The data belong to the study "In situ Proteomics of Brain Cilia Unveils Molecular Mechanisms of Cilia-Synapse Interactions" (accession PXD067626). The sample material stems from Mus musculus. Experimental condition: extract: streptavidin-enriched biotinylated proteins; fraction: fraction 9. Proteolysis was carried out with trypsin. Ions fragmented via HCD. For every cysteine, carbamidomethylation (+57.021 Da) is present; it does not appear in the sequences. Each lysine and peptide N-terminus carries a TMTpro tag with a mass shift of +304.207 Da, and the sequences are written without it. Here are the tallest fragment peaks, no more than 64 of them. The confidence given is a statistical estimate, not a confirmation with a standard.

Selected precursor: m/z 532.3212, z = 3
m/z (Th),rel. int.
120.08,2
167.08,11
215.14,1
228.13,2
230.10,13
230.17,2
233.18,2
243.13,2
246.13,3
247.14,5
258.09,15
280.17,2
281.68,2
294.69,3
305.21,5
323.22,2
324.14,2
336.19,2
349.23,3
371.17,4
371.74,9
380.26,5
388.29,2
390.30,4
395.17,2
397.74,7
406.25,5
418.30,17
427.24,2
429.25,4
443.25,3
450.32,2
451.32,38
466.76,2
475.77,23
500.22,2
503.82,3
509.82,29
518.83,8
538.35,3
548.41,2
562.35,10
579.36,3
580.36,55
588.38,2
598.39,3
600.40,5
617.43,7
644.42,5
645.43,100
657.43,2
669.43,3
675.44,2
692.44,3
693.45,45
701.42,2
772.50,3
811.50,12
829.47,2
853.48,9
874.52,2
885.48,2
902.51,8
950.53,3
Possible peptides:
* LLNPCLEK (prob. 0.99)
Chemical formula: C59[13C]14H125N13[15N]4O19S | Calculated monoisotopic mass: 1593.9409 Da | Bonds covered: 6 of 7 | Organism: Mus musculus | Measured neutral mass: 1593.942 Da | Residues the ladder does not order: L2-N3
Ion assignments: {"215.14": "LE-CO internal", "228.13": "LN internal", "230.10": "PC-CO internal", "243.13": "LE internal", "258.09": "PC internal", "281.68": "y2-H2O++", "305.21": "whole tag", "371.17": "PCL internal", "390.30": "a1+", "418.30": "b1+", "427.24": "y4++", "451.32": "y1+", "466.76": "y5-H2O++", "475.77": "y5++", "500.22": "PCLE internal", "562.35": "y2-H2O+", "580.36": "y2+", "617.43": "a3+", "645.43": "b3+", "675.44": "y3-H2O+", "693.45": "y3+", "853.48": "y4+", "874.52": "a5+", "885.48": "b5-NH3+", "902.51": "b5+", "950.53": "y5+"}